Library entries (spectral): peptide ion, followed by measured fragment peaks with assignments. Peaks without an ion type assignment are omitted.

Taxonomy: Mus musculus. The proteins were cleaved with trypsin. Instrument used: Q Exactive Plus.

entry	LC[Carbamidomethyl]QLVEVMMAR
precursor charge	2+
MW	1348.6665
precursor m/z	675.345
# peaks
- mz[835.4164] = 999 y7
- mz[736.3469] = 890 y6
- mz[1076.5555] = 830 y9
- mz[948.4973] = 750 y8
- mz[175.1186] = 731 y1
- mz[101.0712] = 703 Q immonium
- mz[102.0551] = 627 E immonium
- mz[274.1218] = 623 b2
- mz[402.1786] = 541 b3
- mz[607.3010] = 377 y5
- mz[1059.5242] = 274 y9-NH3
- mz[508.2357] = 226 y4
- mz[104.0527] = 208 M immonium
//
How sure: very likely, 90%

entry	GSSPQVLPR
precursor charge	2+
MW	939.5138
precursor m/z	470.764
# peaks
- mz[86.0968] = 999 L/I immonium
- mz[70.0657] = 519 P immonium
- mz[72.0813] = 412 V immonium
- mz[175.1187] = 329 y1
- mz[484.3231] = 225 y4
- mz[272.1706] = 215 y2
- mz[84.0448] = 199 Q-NH3 immonium
- mz[355.2207] = 178 y6(2+)
- mz[709.4368] = 176 y6
- mz[612.3818] = 147 y5
- mz[101.0710] = 109 Q immonium
- mz[385.2553] = 71 y3
- mz[255.1441] = 60 y2-NH3
- mz[214.0811] = 57 b3-H2O
- mz[346.7058] = 56 y6-NH3(2+)
- mz[158.0921] = 49 y1-NH3
- mz[389.7303] = 49 y7-H2O(2+)
//
How sure: near certain, 99%